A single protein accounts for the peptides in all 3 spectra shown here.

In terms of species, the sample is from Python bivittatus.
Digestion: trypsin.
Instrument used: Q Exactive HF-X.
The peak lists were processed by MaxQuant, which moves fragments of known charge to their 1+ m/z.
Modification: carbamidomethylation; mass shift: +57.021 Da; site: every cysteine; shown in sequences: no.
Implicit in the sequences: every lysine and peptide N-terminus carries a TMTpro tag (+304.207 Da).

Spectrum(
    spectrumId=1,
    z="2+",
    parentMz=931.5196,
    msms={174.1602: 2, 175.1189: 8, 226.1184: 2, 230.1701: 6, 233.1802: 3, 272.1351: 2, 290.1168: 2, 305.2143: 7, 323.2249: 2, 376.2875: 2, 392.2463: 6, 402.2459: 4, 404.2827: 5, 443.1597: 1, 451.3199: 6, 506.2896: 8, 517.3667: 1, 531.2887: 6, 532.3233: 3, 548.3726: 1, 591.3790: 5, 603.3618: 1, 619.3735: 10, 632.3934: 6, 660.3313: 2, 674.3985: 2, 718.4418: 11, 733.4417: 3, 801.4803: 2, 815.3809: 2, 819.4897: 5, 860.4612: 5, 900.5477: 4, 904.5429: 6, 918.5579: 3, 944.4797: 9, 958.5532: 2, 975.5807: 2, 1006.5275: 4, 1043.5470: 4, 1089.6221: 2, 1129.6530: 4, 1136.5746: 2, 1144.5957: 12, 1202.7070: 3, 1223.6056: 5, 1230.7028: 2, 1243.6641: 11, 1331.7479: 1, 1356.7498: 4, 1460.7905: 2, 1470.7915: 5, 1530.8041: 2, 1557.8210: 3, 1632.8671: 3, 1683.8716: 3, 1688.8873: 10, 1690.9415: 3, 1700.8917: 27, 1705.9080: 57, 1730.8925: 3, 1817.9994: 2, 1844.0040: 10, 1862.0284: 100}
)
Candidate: SNIVTVGNIEEINR - almost certain
Fragment matches: 175.1189 -> y1, 272.1351 -> y2-NH3, 305.2143 -> cleaved tag, 392.2463 -> b1, 402.2459 -> y3, 506.2896 -> b2, 531.2887 -> y4, 591.3790 -> a3, 619.3735 -> b3, 660.3313 -> y5, 718.4418 -> b4, 801.4803 -> b5-H2O, 819.4897 -> b5, 900.5477 -> b6-H2O, 918.5579 -> b6, 944.4797 -> y8, 958.5532 -> b7-NH3, 975.5807 -> b7, 1043.5470 -> y9, 1089.6221 -> b8, 1144.5957 -> y10, 1202.7070 -> b9, 1243.6641 -> y11, 1331.7479 -> b10, 1356.7498 -> y12, 1460.7905 -> b11, 1470.7915 -> y13, 1862.0284 -> precursor

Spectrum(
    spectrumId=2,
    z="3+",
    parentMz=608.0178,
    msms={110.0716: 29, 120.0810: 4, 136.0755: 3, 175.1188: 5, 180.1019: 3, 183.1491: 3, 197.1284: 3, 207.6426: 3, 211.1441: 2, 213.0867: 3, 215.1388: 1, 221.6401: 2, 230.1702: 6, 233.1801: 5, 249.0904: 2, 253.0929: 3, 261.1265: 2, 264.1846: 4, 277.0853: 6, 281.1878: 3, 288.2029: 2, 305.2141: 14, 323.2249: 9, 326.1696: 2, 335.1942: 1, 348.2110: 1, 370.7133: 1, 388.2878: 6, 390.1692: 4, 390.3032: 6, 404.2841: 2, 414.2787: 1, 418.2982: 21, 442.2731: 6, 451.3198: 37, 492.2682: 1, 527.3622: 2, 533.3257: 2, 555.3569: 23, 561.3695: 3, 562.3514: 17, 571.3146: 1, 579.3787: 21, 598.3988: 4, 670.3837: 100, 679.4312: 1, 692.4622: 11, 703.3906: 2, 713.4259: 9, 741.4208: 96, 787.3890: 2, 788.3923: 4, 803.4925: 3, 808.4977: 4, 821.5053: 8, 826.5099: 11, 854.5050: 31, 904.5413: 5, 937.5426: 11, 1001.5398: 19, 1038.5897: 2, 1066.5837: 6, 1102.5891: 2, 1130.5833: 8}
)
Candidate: LHDALM(ox)ELQK - almost certain
Fragment matches: 110.0716 -> immonium H, 249.0904 -> internal-M(ox)E-CO, 253.0929 -> internal-HD, 261.1265 -> internal-LM(ox), 277.0853 -> internal-M(ox)E, 305.2141 -> cleaved tag, 390.1692 -> internal-LM(ox)E, 390.3032 -> a1, 418.2982 -> b1, 451.3198 -> y1, 492.2682 -> b6-H2O²⁺, 527.3622 -> a2, 555.3569 -> b2, 561.3695 -> y2-H2O, 562.3514 -> y2-NH3, 579.3787 -> y2, 670.3837 -> b3, 692.4622 -> y3, 713.4259 -> a4, 741.4208 -> b4, 803.4925 -> y4-H2O, 821.5053 -> y4, 826.5099 -> a5, 854.5050 -> b5, 904.5413 -> y5-CH4SO, 937.5426 -> b6-CH4SO, 1001.5398 -> b6, 1066.5837 -> b7-CH4SO, 1102.5891 -> a7, 1130.5833 -> b7

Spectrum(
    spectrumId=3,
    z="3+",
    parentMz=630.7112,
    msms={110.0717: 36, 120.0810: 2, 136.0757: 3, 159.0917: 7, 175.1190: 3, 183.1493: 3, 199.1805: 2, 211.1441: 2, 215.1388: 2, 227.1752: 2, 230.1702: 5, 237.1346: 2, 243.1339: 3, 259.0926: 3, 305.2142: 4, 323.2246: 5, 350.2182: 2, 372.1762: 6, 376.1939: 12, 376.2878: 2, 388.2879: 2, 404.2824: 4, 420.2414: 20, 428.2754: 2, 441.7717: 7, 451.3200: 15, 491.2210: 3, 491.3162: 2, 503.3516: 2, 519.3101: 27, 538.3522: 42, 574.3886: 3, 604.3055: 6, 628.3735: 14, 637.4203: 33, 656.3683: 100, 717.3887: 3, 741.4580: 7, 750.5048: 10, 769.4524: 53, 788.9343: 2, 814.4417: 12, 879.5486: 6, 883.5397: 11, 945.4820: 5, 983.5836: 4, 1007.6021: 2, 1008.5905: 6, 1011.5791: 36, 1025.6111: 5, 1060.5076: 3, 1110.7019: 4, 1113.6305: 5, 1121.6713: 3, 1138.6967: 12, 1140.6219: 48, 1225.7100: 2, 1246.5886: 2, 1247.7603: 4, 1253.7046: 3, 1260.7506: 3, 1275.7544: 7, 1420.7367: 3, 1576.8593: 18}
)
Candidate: DVHLLEEIVSK - almost certain
Fragment matches: 110.0717 -> immonium H, 199.1805 -> internal-LL-CO, 215.1388 -> internal-LE-CO, 227.1752 -> internal-LL, 237.1346 -> internal-VH, 243.1339 -> internal-LE, 259.0926 -> internal-EE, 305.2142 -> cleaved tag, 350.2182 -> internal-VHL, 372.1762 -> internal-LEE, 420.2414 -> b1, 441.7717 -> b5²⁺, 451.3200 -> y1, 491.3162 -> a2, 519.3101 -> b2, 538.3522 -> y2, 628.3735 -> a3, 637.4203 -> y3, 656.3683 -> b3, 741.4580 -> a4, 750.5048 -> y4, 769.4524 -> b4, 879.5486 -> y5, 983.5836 -> a6, 1008.5905 -> y6, 1011.5791 -> b6, 1121.6713 -> y7, 1140.6219 -> b7, 1225.7100 -> a8, 1253.7046 -> b8

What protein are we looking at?
Utrophin isoform X1 (UTRN, A0A9F3QUL7).